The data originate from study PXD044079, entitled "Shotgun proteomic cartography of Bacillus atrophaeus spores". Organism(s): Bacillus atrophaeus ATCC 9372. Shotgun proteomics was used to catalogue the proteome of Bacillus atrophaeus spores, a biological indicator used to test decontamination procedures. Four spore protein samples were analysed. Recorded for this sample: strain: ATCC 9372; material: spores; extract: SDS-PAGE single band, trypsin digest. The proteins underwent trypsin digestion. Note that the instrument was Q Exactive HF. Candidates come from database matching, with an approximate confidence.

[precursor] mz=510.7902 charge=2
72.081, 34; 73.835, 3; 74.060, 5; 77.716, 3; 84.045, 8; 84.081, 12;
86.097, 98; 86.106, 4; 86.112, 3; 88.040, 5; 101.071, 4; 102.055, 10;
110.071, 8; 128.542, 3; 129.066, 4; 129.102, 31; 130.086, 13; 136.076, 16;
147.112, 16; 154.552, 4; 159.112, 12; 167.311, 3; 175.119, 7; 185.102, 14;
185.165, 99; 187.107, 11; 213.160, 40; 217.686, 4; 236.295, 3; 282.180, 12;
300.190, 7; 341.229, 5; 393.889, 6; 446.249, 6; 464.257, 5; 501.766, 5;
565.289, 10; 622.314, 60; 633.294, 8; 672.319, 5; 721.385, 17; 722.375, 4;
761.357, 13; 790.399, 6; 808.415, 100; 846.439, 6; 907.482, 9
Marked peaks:
m/z 175.12: y1 +R
m/z 565.29: y5
m/z 622.31: y6 +G
m/z 721.39: y7 +V
m/z 808.42: y8 +S
m/z 907.48: y9 +V
m/z 213.16: b2 +IV
m/z 300.19: b3 +S
m/z 790.40: y8-H2O
m/z 282.18: b3-H2O
m/z 185.17: a2
m/z 159.11: internal VS-CO
m/z 187.11: internal VS
m/z 72.08: Imm-V
m/z 74.06: Imm-T
m/z 86.10: Imm-L/I
Best hit: IVSVGTTSTR
Match probability: 99%
Modified residues: none; Precursor error: +4.6 ppm; Explained intensity: 69%; Protein: S-adenosylmethionine:tRNA ribosyltransferase-isomerase (queA, A0ABM5LZB6); Organism: Bacillus atrophaeus; Order taken from the database: T6-T9